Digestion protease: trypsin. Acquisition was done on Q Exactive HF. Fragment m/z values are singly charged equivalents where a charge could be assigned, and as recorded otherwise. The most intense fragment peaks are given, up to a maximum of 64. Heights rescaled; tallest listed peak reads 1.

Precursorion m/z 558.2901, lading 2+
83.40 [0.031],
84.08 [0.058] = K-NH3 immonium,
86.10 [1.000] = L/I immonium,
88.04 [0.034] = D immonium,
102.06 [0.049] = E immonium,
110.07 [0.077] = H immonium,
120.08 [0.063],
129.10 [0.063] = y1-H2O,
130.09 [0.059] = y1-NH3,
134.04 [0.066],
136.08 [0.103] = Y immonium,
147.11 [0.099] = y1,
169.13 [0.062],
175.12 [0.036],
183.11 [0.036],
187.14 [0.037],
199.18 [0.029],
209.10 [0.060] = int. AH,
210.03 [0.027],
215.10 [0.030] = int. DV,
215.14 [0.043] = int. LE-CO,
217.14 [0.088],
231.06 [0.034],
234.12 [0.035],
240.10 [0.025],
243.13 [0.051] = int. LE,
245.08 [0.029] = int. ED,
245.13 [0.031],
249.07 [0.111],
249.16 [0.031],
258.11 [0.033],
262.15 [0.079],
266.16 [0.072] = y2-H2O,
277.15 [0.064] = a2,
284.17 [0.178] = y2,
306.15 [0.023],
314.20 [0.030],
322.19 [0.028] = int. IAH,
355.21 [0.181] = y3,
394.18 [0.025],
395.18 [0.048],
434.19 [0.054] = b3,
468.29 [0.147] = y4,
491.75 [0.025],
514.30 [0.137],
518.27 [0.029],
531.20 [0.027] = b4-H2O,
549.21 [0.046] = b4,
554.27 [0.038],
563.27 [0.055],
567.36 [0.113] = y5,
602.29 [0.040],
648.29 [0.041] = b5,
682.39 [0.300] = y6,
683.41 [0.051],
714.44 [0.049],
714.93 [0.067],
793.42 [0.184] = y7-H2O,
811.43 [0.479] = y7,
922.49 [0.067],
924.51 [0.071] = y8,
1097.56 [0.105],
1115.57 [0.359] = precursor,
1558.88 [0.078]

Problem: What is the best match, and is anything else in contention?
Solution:
1) [Formyl]-YLEDVIAHK (0.90)

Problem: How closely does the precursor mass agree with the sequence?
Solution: Compared with the calculated m/z (558.2902), the error amounts to -0.2 ppm.